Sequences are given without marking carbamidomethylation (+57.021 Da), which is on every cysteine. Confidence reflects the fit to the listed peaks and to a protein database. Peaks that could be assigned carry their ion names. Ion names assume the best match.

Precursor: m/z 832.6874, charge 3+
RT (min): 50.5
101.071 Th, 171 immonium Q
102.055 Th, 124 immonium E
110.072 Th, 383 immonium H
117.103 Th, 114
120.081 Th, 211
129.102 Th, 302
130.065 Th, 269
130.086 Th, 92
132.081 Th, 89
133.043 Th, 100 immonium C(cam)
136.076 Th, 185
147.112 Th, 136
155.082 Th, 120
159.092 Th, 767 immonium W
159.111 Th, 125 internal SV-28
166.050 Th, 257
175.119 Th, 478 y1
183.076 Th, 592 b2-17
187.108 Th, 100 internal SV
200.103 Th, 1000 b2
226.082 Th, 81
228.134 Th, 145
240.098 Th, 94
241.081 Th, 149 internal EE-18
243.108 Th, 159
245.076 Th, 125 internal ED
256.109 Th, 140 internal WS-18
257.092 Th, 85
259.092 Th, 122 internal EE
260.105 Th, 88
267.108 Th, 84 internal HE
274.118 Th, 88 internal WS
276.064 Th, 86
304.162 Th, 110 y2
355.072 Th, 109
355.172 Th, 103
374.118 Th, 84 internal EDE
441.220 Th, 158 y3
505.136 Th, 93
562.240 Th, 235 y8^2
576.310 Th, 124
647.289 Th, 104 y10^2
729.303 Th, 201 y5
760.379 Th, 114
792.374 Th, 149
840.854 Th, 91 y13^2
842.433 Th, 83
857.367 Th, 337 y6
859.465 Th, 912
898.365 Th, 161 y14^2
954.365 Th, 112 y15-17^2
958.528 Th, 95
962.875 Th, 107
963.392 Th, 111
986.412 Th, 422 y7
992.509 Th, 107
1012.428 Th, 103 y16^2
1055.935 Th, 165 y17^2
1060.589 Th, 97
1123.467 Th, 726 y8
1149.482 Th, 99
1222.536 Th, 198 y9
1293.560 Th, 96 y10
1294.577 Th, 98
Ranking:
* AQWSVEDEEEAVHEQCQHER (very strong, 99%)
Modifications: only the fixed ones
Monoisotopic mass: 2495.0408 Da
Explained intensity: 62%
Taxon: Homo sapiens
Order not shown by the fragments: A1-Q2, V5-E6, C16-Q17

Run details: Organism(s): Homo sapiens. Sample details: material: peripheral blood mononuclear cells; treatment: untreated control; extract: nuclear proteins; method: Q Exactive LC-MS/MS. Acquired with HCD fragmentation.